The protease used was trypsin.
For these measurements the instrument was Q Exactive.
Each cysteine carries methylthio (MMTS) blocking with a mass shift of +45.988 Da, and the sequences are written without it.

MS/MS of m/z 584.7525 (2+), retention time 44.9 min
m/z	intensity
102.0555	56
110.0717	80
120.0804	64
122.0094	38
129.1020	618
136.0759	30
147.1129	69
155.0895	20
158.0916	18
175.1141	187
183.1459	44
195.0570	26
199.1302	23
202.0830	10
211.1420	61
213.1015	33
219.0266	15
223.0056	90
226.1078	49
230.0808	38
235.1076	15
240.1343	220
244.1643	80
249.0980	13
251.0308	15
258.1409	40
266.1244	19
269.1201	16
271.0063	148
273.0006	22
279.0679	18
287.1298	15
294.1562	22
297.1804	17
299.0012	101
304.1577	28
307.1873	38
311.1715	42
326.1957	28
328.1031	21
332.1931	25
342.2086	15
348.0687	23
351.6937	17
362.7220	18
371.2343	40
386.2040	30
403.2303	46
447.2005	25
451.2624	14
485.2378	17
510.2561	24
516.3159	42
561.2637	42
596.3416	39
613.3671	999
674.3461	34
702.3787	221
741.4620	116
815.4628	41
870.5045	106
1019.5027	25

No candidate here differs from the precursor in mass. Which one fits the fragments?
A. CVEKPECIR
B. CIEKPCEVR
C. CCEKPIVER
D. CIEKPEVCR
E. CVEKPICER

C, CCEKPIVER.

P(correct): 99%
Marked peaks: 102.0555: immonium E; 122.0094: a1; 158.0916: y1-NH3; 211.1420: internal-PI; 271.0063: a2; 299.0012: b2; 307.1873: y5++; 362.7220: y6-NH3++; 371.2343: y6++; 386.2040: y3-NH3; 403.2303: y3; 510.2561: y8++; 516.3159: y4; 596.3416: y5-NH3; 613.3671: y5; 741.4620: y6; 870.5045: y7; 1019.5027: y8